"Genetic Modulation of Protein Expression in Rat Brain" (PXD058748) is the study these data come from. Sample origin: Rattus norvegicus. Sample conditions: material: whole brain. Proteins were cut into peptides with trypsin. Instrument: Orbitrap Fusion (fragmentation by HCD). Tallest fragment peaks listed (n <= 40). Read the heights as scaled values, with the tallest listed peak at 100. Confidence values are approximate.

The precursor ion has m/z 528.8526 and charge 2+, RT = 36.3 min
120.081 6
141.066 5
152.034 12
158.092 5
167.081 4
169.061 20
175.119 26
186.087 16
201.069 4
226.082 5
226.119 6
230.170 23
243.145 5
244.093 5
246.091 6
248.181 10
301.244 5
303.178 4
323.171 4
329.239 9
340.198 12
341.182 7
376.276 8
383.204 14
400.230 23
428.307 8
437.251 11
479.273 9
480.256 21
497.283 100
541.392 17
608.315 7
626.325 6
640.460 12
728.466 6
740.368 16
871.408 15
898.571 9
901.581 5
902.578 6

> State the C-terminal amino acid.
R = arginine.

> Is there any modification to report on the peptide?
Yes. Modification list: a TMT 6/10/11-plex tag on the N-terminus.

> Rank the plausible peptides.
{"[+229.1629]-VVLVLER": "high, 95%"}

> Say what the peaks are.
y_1-NH3 (158.09); y_1 (175.12); tag ion (230.17); a_1 (301.24); b_1 (329.24); b_2 (428.31); b_3 (541.39); b_4 (640.46); y_6 (728.47)